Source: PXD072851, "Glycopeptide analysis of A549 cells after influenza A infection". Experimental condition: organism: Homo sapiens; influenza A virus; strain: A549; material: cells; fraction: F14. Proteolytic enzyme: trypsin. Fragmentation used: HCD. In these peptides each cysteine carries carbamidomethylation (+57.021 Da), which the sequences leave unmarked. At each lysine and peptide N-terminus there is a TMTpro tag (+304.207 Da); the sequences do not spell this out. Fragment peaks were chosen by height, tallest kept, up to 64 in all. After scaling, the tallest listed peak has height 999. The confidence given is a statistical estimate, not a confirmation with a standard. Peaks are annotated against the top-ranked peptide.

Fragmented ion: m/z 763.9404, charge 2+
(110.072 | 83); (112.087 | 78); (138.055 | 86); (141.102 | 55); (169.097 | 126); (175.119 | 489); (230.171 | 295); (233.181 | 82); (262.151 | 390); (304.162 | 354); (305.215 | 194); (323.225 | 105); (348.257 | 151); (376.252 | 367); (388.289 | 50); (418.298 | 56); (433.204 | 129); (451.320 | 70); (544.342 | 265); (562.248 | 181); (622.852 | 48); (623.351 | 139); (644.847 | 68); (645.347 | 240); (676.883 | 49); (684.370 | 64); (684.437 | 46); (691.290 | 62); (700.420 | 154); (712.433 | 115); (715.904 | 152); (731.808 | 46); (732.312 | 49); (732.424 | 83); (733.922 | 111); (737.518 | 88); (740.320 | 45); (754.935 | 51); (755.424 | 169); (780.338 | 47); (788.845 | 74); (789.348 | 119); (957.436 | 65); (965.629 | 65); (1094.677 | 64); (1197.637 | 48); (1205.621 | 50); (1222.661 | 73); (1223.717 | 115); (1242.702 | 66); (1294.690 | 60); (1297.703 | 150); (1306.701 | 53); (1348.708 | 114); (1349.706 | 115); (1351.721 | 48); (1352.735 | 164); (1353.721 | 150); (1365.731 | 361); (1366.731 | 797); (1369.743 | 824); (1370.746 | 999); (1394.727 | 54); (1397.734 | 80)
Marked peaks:
| m/z | ion |
|---|---|
| 112.087 | imm(R-NH3) |
| 175.119 | y1+ |
| 304.162 | y2+ |
| 305.215 | whole tag |
| 433.204 | y3+ |
| 562.248 | y4+ |
| 676.883 | b6++ |
| 691.290 | y5+ |
| 737.518 | b1+ |
| 754.935 | parent-H2O++ |
| 755.424 | parent-NH3++ |
| 965.629 | b3+ |
| 1094.677 | b4+ |
| 1223.717 | b5+ |
Sequence: KVEEEER (confident)
Elemental formula: C53[13C]14H113N13[15N]4O22
Monoisotopic mass: 1525.8597 Da
Mass error: +4.3 ppm
Share of listed intensity explained: 21%
Bond coverage: 6 of 6
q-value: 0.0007
Measured neutral mass: 1525.866 Da
Order not fixed by the main ion series: none